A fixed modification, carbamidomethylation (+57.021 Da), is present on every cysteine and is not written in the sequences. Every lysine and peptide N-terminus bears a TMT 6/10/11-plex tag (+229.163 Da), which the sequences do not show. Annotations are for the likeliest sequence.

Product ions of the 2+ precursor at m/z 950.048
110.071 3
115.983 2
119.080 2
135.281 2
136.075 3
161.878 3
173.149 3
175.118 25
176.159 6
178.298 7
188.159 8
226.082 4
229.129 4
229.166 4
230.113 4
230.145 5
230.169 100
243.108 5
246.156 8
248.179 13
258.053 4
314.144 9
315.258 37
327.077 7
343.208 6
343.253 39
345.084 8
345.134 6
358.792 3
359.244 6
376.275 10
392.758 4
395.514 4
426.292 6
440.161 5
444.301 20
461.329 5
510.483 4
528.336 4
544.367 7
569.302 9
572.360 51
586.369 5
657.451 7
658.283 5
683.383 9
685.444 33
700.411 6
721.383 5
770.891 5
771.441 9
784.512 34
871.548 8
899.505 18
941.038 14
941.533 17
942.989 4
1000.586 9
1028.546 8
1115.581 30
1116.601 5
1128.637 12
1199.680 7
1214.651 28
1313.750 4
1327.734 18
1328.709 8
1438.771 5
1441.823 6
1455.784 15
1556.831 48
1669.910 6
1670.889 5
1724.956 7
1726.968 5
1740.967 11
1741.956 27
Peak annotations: 175.118 = y1, 246.156 = y2, 359.244 = y3, 586.369 = y5, 700.411 = y6, 771.441 = y7, 899.505 = y8, 1028.546 = y9, 1115.581 = y10, 1214.651 = y11, 1327.734 = y12, 1455.784 = y13, 1556.831 = y14, 343.253 = b1, 444.301 = b2, 572.360 = b3, 685.444 = b4, 784.512 = b5, 871.548 = b6, 1000.586 = b7, 1128.637 = b8, 1199.680 = b9, 1724.956 = b14, 229.129 = y2-NH3, 683.383 = y6-NH3, 1438.771 = y13-NH3, 426.292 = b2-H2O, 315.258 = a1, 544.367 = a3, 657.451 = a4, 941.038 = precursor-H2O++, 941.533 = precursor-NH3++, 230.113 = int(TQ), 243.108 = int(NQ), 314.144 = int(QAN), 230.169 = cleaved tag
Possible identities:
1. ITQLVSEQANQVLAR | 99%
Chemical formula: C79[13C]4H144N23[15N]O26
Calculated monoisotopic mass: 1898.0788 Da
Intensity explained: 73%
Protein: Kinesin-like protein KIF21A (Kif21a, Q9QXL2)
Protein's organism: Mus musculus
Observed mass: 1898.081 Da

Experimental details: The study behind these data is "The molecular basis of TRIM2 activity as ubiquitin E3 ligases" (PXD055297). Species in the dataset: Homo sapiens and Mus musculus. Digestion protease: trypsin. Fragmentation = HCD.